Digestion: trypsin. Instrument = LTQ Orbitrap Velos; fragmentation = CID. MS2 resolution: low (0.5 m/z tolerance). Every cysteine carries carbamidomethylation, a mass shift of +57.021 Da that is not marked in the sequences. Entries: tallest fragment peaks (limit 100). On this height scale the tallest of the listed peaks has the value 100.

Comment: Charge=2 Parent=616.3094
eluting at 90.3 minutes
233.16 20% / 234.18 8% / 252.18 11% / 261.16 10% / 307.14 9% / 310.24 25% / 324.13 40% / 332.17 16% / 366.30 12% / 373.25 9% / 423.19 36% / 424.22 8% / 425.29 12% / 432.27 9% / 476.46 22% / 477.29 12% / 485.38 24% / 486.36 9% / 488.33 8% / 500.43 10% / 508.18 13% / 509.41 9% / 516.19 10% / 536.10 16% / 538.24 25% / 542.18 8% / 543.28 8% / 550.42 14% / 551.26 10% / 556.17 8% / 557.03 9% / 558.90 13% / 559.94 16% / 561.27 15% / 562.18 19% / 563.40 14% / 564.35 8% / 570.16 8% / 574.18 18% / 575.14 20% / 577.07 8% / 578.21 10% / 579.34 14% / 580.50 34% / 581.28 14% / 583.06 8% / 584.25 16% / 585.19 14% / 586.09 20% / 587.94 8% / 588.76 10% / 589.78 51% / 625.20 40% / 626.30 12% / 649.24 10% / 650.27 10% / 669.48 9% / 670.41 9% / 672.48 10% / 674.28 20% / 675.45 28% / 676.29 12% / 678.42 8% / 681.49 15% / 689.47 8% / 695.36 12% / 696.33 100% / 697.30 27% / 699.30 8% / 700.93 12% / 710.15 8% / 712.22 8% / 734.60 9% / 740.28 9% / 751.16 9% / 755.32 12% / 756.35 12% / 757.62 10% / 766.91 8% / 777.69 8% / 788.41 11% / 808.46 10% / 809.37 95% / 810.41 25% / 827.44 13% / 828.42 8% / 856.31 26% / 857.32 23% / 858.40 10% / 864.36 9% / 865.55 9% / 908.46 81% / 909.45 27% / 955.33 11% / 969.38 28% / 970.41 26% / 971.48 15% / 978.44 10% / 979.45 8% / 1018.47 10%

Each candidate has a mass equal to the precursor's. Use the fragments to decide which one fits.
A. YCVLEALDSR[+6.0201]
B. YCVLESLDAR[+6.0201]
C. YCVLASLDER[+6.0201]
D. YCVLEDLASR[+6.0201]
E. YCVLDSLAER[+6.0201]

Choose C, YCVLASLDER[+6.0201]. Count the b and y ions that match: 6 for A, 8 for B, 10 for C, 6 for D and 8 for E.

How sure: almost certain
Fragment annotation: 310.24: y2+; 324.13: b2+; 423.19: b3+; 424.22: b3+ iso1; 425.29: y3+; 508.18: a4+; 538.24: y4+; 625.20: y5+; 626.30: y5+ iso1; 678.42: y6-H2O+; 696.33: y6+; 697.30: y6+ iso1; 809.37: y7+; 810.41: y7+ iso1; 908.46: y8+; 909.45: y8+ iso1